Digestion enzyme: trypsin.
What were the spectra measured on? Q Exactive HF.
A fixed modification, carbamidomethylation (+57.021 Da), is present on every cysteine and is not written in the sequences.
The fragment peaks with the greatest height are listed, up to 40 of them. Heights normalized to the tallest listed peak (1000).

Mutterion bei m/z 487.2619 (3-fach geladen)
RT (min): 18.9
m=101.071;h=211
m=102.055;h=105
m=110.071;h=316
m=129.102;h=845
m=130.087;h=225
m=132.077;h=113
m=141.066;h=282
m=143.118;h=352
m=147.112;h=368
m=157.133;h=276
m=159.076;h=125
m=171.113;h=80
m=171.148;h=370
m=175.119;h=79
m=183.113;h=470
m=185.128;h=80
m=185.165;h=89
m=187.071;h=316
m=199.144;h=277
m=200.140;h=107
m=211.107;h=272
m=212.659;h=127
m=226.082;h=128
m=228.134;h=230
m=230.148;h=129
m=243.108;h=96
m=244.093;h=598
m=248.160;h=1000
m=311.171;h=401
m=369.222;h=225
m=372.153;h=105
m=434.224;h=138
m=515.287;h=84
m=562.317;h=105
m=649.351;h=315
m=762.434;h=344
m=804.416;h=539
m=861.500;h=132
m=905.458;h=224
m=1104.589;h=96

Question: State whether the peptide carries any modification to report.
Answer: No reportable modification.

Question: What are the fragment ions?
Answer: imm. Q (101.071); y(1)-H2O (129.102); y(1)-NH3 (130.087); y(1) (147.112); a(2) (200.140); b(2)-NH3 (211.107); b(2) (228.134); y(2)-H2O (230.148); y(2) (248.160); internal-QDQ (372.153); y(4) (434.224); y(5) (562.317); y(6) (649.351); y(7) (762.434); y(8) (861.500); y(10) (1104.589)

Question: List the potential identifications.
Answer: LNQDQVLSKADTK [0.99]
Looks chimeric with: ADGIVVTPSHNPPR (3+, m/z 487.26): y(1) (175.119); b(2) (187.071); b(3) (244.093); y(3) (369.222); y(7) (804.416); y(8) (905.458)